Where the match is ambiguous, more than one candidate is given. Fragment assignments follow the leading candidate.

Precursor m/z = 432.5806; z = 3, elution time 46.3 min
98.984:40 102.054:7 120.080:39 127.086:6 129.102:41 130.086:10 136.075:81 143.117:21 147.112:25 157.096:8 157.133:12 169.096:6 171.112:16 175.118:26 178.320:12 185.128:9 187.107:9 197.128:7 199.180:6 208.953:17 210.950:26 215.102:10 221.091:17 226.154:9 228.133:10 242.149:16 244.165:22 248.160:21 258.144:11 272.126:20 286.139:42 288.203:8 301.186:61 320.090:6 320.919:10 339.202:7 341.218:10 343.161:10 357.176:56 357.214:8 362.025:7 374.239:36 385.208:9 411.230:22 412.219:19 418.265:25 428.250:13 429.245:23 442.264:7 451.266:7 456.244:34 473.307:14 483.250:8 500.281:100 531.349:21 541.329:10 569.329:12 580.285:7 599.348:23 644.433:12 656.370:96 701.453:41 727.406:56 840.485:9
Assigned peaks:
y1-18 129.10
y1-17 130.09
internal GI-28 143.12
y1 147.11
internal GV 157.10
internal IA-28 157.13
internal GI 171.11
internal IA 185.13
a2 187.11
b2 215.10
y2-18 226.15
internal AGV 228.13
internal GIA 242.15
y2 244.17
b3 272.13
internal DGI 286.14
y3 301.19
internal IAGV 341.22
internal DGIA 357.18
a4 357.21
b4 385.21
y4-17 412.22
a5 428.25
y4 429.25
b5 456.24
y5-17 483.25
y5 500.28
a6 541.33
b6 569.33
y6 599.35
y7 656.37
y8 727.41
y9 840.49
Interpretation: VDGIAIAGVAQGPK
Estimated probability: 99%
Alternative assignments: n/a
Modified residues: none; Chemical formula: C57H98N16O18; Calculated monoisotopic mass: 1294.7245 Da; Precursor mass error: -3.5 ppm; Matched intensity: 60%; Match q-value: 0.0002; Source protein: H(2)/formate:CoB-CoM heterodisulfide,ferredoxin reductase subunit A (hdrA, Q6LWL2); Protein positions: 532-545; Residues whose order the peaks leave open: V1-D2
Further peaks fit a co-eluting peptide: YGLLGITK [z=2] - b2 221.09, y2 248.16, y4 418.27, y5 531.35, y6 644.43, y7 701.45

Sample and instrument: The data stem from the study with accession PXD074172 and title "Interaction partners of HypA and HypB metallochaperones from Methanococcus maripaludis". The sample was prepared from Methanococcus maripaludis. The study identifies proteins that interact with the nickel metallochaperones HypA and HypB in the methanogen Methanococcus maripaludis. Strep-tagged HypA or HypB was overexpressed in M. maripaludis and affinity purified, and co-purifying proteins were identified by LC-MS/MS. Sample details: material: Strep-Tactin affinity-purified protein complexes. Proteolytic enzyme: trypsin. The experiment used Orbitrap Fusion Lumos as its mass spectrometer.